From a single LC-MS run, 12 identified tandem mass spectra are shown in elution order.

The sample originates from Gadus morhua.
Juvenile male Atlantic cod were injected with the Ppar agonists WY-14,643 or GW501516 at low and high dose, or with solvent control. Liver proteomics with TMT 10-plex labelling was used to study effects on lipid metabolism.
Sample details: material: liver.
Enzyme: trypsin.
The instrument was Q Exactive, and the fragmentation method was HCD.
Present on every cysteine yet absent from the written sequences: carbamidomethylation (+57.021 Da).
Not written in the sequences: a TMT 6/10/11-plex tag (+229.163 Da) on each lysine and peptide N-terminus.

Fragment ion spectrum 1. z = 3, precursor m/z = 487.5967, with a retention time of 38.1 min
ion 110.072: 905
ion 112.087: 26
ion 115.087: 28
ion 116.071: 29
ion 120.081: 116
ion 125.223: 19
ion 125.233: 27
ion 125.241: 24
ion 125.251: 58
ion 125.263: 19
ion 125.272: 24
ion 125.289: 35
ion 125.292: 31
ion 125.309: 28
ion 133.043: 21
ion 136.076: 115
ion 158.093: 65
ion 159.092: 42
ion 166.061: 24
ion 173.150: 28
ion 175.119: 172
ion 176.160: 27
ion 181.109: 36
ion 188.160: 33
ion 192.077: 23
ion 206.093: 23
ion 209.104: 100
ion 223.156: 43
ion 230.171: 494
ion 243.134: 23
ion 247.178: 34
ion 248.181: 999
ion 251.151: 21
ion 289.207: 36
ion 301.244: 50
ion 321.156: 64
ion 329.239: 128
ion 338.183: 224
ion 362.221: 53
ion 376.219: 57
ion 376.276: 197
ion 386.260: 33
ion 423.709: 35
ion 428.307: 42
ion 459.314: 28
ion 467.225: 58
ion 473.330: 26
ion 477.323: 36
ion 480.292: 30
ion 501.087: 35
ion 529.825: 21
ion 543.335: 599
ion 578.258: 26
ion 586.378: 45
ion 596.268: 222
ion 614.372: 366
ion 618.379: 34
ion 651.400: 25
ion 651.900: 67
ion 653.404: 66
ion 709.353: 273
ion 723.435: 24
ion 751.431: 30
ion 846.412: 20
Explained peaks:
175.119: y1 +R
338.183: y2 +Y
467.225: y3 +E
596.268: y4 +E
709.353: y5 +I
846.412: y6 +H
423.709: y6 2+
329.239: b1 +V
428.307: b2 +V
543.335: b3 +D
614.372: b4 +A
751.431: b5 +H
376.219: b5 2+
158.093: y1-NH3
321.156: y2-NH3
578.258: y4-H2O
301.244: a1
586.378: a4
723.435: a5
181.109: internal AH-CO
209.104: internal AH
223.156: internal HI-CO
243.134: internal IE
251.151: internal HI
110.072: immonium H
112.087: immonium R-NH3
136.076: immonium Y
230.171: intact tag
Best match: VVDAHIEEYR as its M+1 isotope - 99%
Modified residues: only the fixed ones; Chemical formula: C62[13C]4H103N16[15N]O20; Calculated monoisotopic mass: 1458.7670 Da; Backbone bonds with an ion: 9 of 9; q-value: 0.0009

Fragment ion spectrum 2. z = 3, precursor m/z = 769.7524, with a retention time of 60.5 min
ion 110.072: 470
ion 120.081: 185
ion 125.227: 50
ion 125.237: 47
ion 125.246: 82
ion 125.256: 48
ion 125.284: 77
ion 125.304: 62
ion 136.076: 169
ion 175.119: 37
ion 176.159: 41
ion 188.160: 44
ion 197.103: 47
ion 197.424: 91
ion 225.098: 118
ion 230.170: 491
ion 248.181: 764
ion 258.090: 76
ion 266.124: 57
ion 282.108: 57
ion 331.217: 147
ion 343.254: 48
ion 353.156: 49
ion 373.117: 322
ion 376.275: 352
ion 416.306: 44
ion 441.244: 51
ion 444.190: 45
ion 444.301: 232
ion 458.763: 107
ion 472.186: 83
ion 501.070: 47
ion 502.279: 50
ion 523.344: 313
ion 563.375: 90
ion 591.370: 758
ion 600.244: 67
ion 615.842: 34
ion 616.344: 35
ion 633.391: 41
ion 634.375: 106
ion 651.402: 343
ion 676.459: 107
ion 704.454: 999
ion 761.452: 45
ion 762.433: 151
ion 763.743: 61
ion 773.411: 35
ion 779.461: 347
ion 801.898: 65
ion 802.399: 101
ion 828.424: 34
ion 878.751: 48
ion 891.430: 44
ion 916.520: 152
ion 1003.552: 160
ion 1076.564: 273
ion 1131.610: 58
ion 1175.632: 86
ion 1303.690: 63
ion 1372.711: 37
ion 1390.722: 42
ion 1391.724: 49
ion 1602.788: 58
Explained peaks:
376.275: y1 +K
523.344: y2 +F
651.402: y3 +Q
779.461: y4 +Q
916.520: y5 +H
458.763: y5 2+
1003.552: y6 +S
502.279: y6 2+
1131.610: y7 +Q
615.842: y8 2+ +V
1602.788: y11 +PCD
801.898: y11 2+
331.217: b1 +T
444.301: b2 +L
591.370: b3 +F
704.454: b4 +I
1076.564: b7 +PCD
1175.632: b8 +V
1303.690: b9 +Q
1390.722: b10 +S
828.424: b12 2+ +HQ
633.391: y3-H2O
634.375: y3-NH3
761.452: y4-H2O
762.433: y4-NH3
1372.711: b10-H2O
416.306: a2
563.375: a3
676.459: a4
763.743: p-NH3 3+
197.103: internal SH-CO
225.098: internal SH
258.090: internal PC
266.124: internal HQ
353.156: internal QSH
373.117: internal PCD
472.186: internal PCDV
600.244: internal PCDVQ
110.072: immonium H
120.081: immonium F
230.170: intact tag
616.344: y8 2+ M+1
802.399: y11 2+ M+1
1391.724: b10 M+1
Best match: TLFIPCDVQSHQQFK as its M+1 isotope - 99%
Modified residues: only the fixed ones; Chemical formula: C99[13C]8H166N24[15N]2O28S; Calculated monoisotopic mass: 2305.2295 Da; Backbone bonds with an ion: 12 of 14; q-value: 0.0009

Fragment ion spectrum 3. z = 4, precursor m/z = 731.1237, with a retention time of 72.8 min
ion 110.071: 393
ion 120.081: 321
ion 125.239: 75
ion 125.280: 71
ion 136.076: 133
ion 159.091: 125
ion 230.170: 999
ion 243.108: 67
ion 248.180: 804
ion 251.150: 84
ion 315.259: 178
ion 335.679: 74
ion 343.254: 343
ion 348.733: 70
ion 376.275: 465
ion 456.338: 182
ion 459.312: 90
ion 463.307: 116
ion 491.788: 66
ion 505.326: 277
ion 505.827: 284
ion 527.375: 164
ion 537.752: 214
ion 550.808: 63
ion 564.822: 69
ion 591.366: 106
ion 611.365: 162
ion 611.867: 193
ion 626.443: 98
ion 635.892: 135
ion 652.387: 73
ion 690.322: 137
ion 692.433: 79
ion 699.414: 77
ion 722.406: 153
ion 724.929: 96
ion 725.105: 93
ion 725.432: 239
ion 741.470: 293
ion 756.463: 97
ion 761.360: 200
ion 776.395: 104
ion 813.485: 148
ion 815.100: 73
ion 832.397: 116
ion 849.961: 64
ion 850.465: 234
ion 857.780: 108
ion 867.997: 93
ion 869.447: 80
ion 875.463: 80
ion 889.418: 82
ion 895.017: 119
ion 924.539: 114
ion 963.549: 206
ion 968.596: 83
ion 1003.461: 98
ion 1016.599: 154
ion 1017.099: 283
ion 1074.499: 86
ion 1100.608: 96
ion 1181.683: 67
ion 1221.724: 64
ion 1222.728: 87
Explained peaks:
376.275: y1 +K
463.307: y2 +S
591.366: y3 +Q
722.406: y4 +M
850.465: y5 +Q
963.549: y6 +L
1100.608: y7 +H
550.808: y7 2+
849.961: y13 2+
690.322: b3 +NWC
761.360: b4 +A
832.397: b5 +A
889.418: b6 +G
1003.461: b7 +N
1074.499: b8 +A
243.108: internal AGN
110.071: immonium H
120.081: immonium F
159.091: immonium W
230.170: intact tag
Best match: NWCAAGNAFSQAAQLHLQMQSK as its M+2 isotope - 98%
Modified residues: only the fixed ones; Chemical formula: C121[13C]8H201N35[15N]2O36S2; Calculated monoisotopic mass: 2918.4685 Da; Backbone bonds with an ion: 14 of 21; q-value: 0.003

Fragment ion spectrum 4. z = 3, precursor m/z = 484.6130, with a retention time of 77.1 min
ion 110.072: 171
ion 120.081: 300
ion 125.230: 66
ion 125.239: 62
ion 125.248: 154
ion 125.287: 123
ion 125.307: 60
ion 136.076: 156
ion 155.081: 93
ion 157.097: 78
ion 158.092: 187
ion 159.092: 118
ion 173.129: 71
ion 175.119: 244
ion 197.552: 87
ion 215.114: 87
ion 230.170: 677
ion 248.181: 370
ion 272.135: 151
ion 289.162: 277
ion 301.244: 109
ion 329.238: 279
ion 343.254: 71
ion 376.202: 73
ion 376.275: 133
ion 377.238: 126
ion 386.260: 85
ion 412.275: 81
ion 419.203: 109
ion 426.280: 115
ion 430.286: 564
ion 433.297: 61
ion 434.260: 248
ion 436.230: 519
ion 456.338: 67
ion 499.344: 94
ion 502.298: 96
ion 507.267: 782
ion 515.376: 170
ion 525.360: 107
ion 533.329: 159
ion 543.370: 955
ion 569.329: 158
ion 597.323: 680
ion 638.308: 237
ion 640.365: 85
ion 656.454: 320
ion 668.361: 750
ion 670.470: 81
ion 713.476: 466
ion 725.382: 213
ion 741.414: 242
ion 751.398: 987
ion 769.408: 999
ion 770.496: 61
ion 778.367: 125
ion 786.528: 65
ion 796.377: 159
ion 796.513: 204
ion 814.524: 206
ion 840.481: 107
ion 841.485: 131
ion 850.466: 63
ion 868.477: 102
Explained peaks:
175.119: y1 +R
289.162: y3 +GG
436.230: y4 +F
507.267: y5 +A
638.308: y6 +M
796.377: y8 +GT
329.238: b1 +V
430.286: b2 +T
543.370: b3 +L
656.454: b4 +L
713.476: b5 +G
814.524: b6 +T
158.092: y1-NH3
215.114: y2-NH3
272.135: y3-NH3
419.203: y4-NH3
778.367: y8-H2O
412.275: b2-H2O
525.360: b3-H2O
796.513: b6-H2O
301.244: a1
515.376: a3
786.528: a6
120.081: immonium F
230.170: intact tag
Best match: VTLLGTMAFGGR - 99%
Modified residues: only the fixed ones; Chemical formula: C62[13C]4H111N16[15N]O17S; Calculated monoisotopic mass: 1450.8169 Da; Backbone bonds with an ion: 10 of 11; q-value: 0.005

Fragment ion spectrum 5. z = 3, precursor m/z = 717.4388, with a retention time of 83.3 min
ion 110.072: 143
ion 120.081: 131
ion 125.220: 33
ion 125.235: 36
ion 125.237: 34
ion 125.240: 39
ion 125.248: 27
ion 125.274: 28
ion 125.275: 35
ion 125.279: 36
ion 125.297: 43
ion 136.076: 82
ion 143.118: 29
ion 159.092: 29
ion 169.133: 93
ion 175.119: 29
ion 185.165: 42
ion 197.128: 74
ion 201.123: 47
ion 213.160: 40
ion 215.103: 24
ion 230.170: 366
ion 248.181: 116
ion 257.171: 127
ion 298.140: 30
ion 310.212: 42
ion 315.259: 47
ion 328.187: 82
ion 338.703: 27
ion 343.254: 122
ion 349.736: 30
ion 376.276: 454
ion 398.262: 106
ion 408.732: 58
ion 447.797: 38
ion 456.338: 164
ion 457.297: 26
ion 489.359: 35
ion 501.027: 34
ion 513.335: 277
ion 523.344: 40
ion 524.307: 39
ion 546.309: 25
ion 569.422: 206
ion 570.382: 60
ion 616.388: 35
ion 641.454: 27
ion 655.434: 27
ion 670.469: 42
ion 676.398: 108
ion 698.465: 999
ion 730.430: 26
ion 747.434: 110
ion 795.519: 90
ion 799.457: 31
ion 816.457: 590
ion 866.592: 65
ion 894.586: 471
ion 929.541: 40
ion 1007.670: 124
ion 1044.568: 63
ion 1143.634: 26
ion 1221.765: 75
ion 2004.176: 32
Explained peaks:
376.276: y1 +K
513.335: y2 +H
257.171: y2 2+
676.398: y3 +Y
338.703: y3 2+
747.434: y4 +A
816.457: y5 +S[Dehydrated]
408.732: y5 2+
929.541: y6 +I
1044.568: y7 +D
1143.634: y8 +V
343.254: b1 +I
456.338: b2 +L
569.422: b3 +L
698.465: b4 +E
795.519: b5 +P
894.586: b6 +V
1007.670: b7 +L
1221.765: b9 +VD
315.259: a1
670.469: a4
866.592: a6
169.133: internal PV-CO
185.165: internal VL-CO
197.128: internal PV
213.160: internal VL
215.103: internal VD
298.140: internal DIS[Dehydrated]
310.212: internal PVL
328.187: internal LVD
524.307: internal PVLVD
110.072: immonium H
136.076: immonium Y
230.170: intact tag
Best match: ILLEPVLVDIS[Dehydrated]AYHK - 90%
Modified residues: dehydration on S11; Chemical formula: C97[13C]8H170N20[15N]2O25; Calculated monoisotopic mass: 2149.2917 Da; Backbone bonds with an ion: 14 of 14

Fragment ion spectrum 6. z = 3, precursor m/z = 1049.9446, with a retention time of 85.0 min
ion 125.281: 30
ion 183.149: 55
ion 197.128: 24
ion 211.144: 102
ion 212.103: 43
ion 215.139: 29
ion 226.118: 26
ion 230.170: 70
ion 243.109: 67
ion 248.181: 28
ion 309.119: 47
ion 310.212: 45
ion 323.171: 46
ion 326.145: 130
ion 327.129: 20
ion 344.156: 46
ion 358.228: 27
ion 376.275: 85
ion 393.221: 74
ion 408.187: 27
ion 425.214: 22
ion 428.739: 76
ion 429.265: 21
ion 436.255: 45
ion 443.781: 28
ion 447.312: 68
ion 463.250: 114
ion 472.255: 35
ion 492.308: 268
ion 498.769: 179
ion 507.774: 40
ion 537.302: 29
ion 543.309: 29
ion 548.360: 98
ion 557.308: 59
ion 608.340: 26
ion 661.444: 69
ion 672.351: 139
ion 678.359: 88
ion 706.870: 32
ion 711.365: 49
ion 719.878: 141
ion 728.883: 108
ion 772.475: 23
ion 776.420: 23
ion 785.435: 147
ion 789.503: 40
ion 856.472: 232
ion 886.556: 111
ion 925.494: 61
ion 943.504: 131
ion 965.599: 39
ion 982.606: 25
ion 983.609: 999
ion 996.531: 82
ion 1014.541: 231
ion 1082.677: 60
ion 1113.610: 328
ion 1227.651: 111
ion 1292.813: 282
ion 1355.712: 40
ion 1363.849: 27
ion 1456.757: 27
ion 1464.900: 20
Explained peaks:
376.275: y1 +K
447.312: y2 +A
548.360: y3 +T
661.444: y4 +L
789.503: y5 +Q
886.556: y6 +P
443.781: y6 2+
983.609: y7 +P
492.308: y7 2+
1082.677: y8 +V
1292.813: y10 +PL
1363.849: y11 +A
1464.900: y12 +T
358.228: b1 +Q
429.265: b2 +A
543.309: b3 +N
672.351: b4 +E
785.435: b5 +L
856.472: b6 +A
943.504: b7 +S
1014.541: b8 +A
1113.610: b9 +V
1227.651: b10 +N
1355.712: b11 +Q
1456.757: b12 +T
772.475: y5-NH3
965.599: y7-H2O
925.494: b7-H2O
996.531: b8-H2O
183.149: internal PL-CO
197.128: internal VP
211.144: internal PL
215.139: internal TL
226.118: internal PQ
243.109: internal NQ
310.212: internal PLV
323.171: internal PPQ
326.145: internal NQT-H2O
344.156: internal NQT
436.255: internal PPQL
537.302: internal PPQLT
608.340: internal PPQLTA
230.170: intact tag
Best match: QANELASAVNQTLLTAPLVPPQLTAK as its M+1 isotope - 99%
Modified residues: only the fixed ones; Chemical formula: C135[13C]8H242N34[15N]2O42; Calculated monoisotopic mass: 3145.8116 Da; Backbone bonds with an ion: 23 of 25; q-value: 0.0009

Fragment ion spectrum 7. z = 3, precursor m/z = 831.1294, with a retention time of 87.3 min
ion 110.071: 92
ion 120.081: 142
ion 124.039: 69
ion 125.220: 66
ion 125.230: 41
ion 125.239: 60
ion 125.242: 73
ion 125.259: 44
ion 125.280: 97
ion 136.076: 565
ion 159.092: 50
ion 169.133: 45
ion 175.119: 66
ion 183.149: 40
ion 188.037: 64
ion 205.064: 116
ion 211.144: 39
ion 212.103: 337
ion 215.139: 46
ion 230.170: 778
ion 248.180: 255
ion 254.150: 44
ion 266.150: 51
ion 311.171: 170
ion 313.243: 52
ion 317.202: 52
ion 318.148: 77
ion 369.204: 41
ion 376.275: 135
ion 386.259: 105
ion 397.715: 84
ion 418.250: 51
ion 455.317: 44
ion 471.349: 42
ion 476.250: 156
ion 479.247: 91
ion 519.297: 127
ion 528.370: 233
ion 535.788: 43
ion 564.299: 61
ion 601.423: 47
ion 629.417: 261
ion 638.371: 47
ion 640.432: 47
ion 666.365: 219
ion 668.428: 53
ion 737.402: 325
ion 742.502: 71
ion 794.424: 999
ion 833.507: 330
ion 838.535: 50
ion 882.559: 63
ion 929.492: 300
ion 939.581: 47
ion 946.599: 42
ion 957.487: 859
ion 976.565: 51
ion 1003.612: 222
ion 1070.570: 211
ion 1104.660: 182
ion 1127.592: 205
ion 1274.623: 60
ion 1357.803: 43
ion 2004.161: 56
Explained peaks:
476.250: y4
833.507: y5 +K
946.599: y6 +I
1003.612: y7 +G
1104.660: y8 +T
317.202: b1 +S
418.250: b2 +T
519.297: b3 +T
666.365: b4 +F
737.402: b5 +A
794.424: b6 +G
957.487: b7 +Y
1070.570: b8 +I
1127.592: b9 +G
1274.623: b10 +M[Oxidation]
1357.803: y11-CH4SO
638.371: a4
929.492: a7
205.064: internal GM[Oxidation]
212.103: internal PN
215.139: internal LT
311.171: internal PNV
318.148: internal IGM[Oxidation]
455.317: internal KP
471.349: internal IK
528.370: internal GIK
629.417: internal TGIK
668.428: internal KPNV
120.081: immonium F
136.076: immonium Y
230.170: intact tag
Best match: STTFAGYIGM[Oxidation]LTGIKPNVF - 99%
Modified residues: oxidation on M10; Chemical formula: C110[13C]8H185N23[15N]2O31S; Calculated monoisotopic mass: 2490.3598 Da; Backbone bonds with an ion: 15 of 18; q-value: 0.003

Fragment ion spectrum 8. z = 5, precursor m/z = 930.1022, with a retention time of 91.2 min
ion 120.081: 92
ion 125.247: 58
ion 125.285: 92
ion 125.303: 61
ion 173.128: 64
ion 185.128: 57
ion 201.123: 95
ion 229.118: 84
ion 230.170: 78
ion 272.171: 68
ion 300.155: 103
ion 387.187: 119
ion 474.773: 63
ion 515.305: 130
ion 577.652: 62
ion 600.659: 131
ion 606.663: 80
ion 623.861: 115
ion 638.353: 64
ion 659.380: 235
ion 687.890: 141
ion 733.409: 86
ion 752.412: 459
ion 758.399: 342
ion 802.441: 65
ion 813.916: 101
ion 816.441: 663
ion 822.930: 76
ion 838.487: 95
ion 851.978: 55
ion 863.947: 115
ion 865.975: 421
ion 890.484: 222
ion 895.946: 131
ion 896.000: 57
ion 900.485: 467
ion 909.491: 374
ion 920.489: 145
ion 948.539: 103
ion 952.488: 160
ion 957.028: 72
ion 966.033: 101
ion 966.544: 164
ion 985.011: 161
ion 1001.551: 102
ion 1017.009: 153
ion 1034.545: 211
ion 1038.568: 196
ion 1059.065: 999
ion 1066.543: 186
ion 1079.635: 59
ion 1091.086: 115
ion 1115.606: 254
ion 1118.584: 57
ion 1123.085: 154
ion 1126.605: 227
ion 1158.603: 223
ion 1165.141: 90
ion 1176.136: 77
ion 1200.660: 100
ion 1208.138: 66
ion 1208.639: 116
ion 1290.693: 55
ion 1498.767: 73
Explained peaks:
272.171: y2 +PR
515.305: y4 +SR
890.484: y7 +VFE
758.399: y14 2+
895.946: y16 2+ +M[Oxidation]Q
952.488: y17 2+ +I
1017.009: y18 2+ +E
1066.543: y19 2+ +V
1123.085: y20 2+ +I
1158.603: y21 2+ +A
1208.138: y22 2+ +V
733.409: b4
623.861: b8 2+
659.380: b9 2+ +A
687.890: b10 2+ +G
752.412: b11 2+ +E
816.441: b12 2+ +Q
865.975: b13 2+ +V
909.491: b14 2+ +S
966.033: b15 2+ +L
1001.551: b16 2+ +A
1059.065: b17 2+ +D
1115.606: b18 2+ +L
1165.141: b19 2+ +V
1200.660: b20 2+ +A
1498.767: y14-NH3
813.916: y15-NH3 2+
863.947: y16-CH4SO 2+
920.489: y17-CH4SO 2+
985.011: y18-CH4SO 2+
1034.545: y19-CH4SO 2+
1091.086: y20-CH4SO 2+
1126.605: y21-CH4SO 2+
1176.136: y22-CH4SO 2+
900.485: b14-H2O 2+
957.028: b15-H2O 2+
173.128: internal SL-CO
185.128: internal IA
201.123: internal SL
229.118: internal DL
300.155: internal LAD
387.187: internal SLAD
120.081: immonium F
230.170: intact tag
1208.639: y22 2+ M+1
Best match: FLQDRPFIAGEQVSLADLVAIVEIM[Oxidation]QPVGSGLDVFESRPR as its M+2 isotope - 99%
Modified residues: oxidation on M25; Chemical formula: C206[13C]4H336N53[15N]O62S; Calculated monoisotopic mass: 4643.4624 Da; Backbone bonds with an ion: 22 of 39; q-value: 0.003

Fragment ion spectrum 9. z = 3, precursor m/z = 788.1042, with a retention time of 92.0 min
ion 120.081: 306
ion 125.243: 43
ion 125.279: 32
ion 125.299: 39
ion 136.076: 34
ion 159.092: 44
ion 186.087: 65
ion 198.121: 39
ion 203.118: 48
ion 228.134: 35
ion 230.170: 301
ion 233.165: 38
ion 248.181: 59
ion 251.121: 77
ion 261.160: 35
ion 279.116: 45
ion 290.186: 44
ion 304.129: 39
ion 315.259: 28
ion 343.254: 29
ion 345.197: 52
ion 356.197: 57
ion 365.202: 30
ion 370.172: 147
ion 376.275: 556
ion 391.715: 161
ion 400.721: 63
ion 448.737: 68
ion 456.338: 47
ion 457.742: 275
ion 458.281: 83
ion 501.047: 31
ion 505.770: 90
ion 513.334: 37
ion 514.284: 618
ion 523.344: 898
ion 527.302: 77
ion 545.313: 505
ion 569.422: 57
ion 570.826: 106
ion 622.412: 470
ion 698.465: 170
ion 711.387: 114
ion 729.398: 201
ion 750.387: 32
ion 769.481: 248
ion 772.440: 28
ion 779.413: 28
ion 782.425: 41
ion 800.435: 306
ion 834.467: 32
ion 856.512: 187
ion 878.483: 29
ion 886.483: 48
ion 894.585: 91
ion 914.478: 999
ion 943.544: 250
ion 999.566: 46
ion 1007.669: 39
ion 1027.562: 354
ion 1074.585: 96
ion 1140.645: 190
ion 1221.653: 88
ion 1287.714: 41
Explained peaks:
376.275: y1 +K
523.344: y2 +F
622.412: y3 +V
769.481: y4 +F
856.512: y5 +S
943.544: y6 +S
1074.585: y7 +M
1221.653: y8 +F
345.197: b1 +D
458.281: b2 +L
545.313: b3 +S
729.398: b5 +PS
800.435: b6 +A
914.478: b7 +N
1027.562: b8 +L
1140.645: b9 +L
1287.714: b10 +F
527.302: b3-H2O
711.387: b5-H2O
782.425: b6-H2O
772.440: a6
886.483: a7
999.566: a8
186.087: internal AN
228.134: internal NL
233.165: internal LF-CO
251.121: internal FM-CO
261.160: internal LF
279.116: internal FM
370.172: internal PSAN
120.081: immonium F
230.170: intact tag
Best match: DLSPSANLLFMSSFVFK as its M+1 isotope - 99%
Modified residues: only the fixed ones; Chemical formula: C105[13C]8H175N21[15N]2O29S; Calculated monoisotopic mass: 2360.2856 Da; Backbone bonds with an ion: 15 of 16; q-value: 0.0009

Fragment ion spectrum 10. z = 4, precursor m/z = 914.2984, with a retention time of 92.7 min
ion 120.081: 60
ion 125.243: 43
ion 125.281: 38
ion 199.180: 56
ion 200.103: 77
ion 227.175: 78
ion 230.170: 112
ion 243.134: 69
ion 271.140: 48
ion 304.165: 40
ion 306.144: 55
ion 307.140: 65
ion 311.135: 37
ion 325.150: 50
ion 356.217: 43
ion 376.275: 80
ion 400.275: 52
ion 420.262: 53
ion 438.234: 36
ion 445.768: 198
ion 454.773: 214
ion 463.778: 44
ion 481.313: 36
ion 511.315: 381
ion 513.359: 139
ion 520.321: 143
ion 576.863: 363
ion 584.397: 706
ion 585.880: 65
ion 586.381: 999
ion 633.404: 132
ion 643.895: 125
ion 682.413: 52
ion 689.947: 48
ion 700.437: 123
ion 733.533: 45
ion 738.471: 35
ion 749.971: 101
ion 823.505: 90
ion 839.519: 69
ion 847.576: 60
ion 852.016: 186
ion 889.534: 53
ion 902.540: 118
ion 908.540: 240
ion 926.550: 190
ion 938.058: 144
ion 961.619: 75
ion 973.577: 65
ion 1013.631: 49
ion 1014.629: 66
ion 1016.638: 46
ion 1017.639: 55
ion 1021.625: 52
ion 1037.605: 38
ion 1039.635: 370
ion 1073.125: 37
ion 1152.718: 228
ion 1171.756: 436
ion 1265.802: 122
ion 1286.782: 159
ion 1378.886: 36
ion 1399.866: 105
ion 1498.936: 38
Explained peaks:
376.275: y1 +K
733.533: y2 +K
847.576: y3 +N
961.619: y4 +N
481.313: y4 2+
1171.756: y6 +PL
586.381: y6 2+
1286.782: y7 +D
643.895: y7 2+
1399.866: y8 +I
700.437: y8 2+
1498.936: y9 +V
749.971: y9 2+
823.505: y10 2+ +F
852.016: y11 2+ +G
902.540: y12 2+ +T
938.058: y13 2+ +A
973.577: y14 2+ +A
1037.605: y15 2+ +Q
1073.125: y16 2+ +A
400.275: b2 +GL
513.359: b3 +L
584.397: b4 +A
738.471: b6 +PG
839.519: b7 +T
926.550: b8 +S
1039.635: b9 +L
1152.718: b10 +I
1265.802: b11 +L
1378.886: b12 +L
908.540: b8-H2O
1021.625: b9-H2O
199.180: internal LL-CO
200.103: internal AQ
227.175: internal LL
243.134: internal LE
271.140: internal AQA
304.165: internal GFV
306.144: internal TGF
356.217: internal LLE
120.081: immonium F
230.170: intact tag
Best match: GLLAPGTSLILLEAQAATGFVIDPLNNKK as its M+2 isotope - 99%
Modified residues: only the fixed ones; Chemical formula: C159[13C]12H286N37[15N]3O46; Calculated monoisotopic mass: 3651.1584 Da; Backbone bonds with an ion: 25 of 28; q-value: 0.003

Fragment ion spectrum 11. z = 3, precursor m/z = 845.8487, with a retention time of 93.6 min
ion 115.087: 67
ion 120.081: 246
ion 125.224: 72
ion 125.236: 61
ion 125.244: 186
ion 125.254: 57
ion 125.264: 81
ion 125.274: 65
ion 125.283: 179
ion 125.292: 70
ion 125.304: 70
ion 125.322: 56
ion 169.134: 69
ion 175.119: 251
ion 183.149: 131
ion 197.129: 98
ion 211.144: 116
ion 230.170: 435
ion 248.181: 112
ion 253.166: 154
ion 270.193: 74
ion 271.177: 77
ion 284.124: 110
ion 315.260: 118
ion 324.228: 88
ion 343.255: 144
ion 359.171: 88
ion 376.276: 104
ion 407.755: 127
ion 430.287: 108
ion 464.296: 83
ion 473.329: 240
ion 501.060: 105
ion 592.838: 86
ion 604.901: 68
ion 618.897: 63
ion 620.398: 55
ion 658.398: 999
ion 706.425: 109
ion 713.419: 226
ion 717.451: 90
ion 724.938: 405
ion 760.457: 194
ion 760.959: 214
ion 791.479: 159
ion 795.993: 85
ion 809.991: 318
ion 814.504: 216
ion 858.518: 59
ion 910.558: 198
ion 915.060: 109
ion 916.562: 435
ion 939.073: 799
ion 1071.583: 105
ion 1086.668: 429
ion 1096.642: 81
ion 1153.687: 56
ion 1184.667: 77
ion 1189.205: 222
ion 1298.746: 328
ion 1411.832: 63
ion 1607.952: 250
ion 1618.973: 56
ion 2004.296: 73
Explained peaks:
175.119: y1 +R
706.425: y6
916.562: y8 +PI
1086.668: y10 +AV
1298.746: y12 +PD
1411.832: y13 +L
1607.952: y15 +PV
939.073: y17 2+ +LR
1096.642: y20 2+ +SID
343.255: b1 +L
430.287: b2 +S
658.398: b4 +ID
464.296: b6 2+ +LR
618.897: b9 2+ +PVL
724.938: b11 2+ +PD
760.457: b12 2+ +A
1618.973: b13 +V
809.991: b13 2+
858.518: b14 2+ +P
915.060: b15 2+ +I
270.193: y2-H2O
271.177: y2-NH3
1184.667: y11-NH3
592.838: y11-NH3 2+
910.558: b6-NH3
315.260: a1
169.134: internal PV-CO
183.149: internal LP-CO
197.129: internal PV
211.144: internal LP
284.124: internal PDA
324.228: internal PIL
120.081: immonium F
230.170: intact tag
760.959: b12 2+ M+1
Best match: LSIDLRPVLPDAVPILASFLR as its M+1 isotope - 98%
Modified residues: only the fixed ones; Chemical formula: C116[13C]4H201N28[15N]O30; Calculated monoisotopic mass: 2533.5199 Da; Backbone bonds with an ion: 12 of 20; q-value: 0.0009

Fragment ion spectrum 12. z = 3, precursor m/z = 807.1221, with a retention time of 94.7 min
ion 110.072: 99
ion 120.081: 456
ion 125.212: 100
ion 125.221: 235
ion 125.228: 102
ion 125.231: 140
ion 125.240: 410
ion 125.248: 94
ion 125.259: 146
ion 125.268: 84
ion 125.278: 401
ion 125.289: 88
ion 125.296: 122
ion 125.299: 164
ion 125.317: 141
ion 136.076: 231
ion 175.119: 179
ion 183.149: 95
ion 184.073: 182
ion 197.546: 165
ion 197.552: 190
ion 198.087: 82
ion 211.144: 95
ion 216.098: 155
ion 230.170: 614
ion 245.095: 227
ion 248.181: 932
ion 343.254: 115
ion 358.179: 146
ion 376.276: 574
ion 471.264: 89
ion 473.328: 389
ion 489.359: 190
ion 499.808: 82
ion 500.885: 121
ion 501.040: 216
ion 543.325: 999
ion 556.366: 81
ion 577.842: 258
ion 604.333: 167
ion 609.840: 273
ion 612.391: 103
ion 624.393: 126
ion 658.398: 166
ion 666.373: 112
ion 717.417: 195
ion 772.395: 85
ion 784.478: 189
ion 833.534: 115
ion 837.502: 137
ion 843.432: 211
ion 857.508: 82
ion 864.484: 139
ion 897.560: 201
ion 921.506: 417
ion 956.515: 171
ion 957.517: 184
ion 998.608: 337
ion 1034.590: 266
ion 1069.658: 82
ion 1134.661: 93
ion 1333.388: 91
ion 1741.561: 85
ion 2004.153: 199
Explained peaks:
175.119: y1 +R
543.325: y5
772.395: y7 +ND
843.432: y8 +A
956.515: y9 +L
604.333: b3 +VM[Oxidation]Q
717.417: b4 +L
864.484: b5 +F
921.506: b6 +G
1034.590: b7 +L
857.508: b6-CH4SO
1069.658: b8-CH4SO
120.081: immonium F
230.170: intact tag
957.517: y9 M+1
Best match: VM[Oxidation]QLFGLVNTLLANDPASLR as its M+2 isotope - 98%
Modified residues: oxidation on M2; Chemical formula: C105[13C]4H182N27[15N]O31S; Calculated monoisotopic mass: 2416.3351 Da; Backbone bonds with an ion: 10 of 19; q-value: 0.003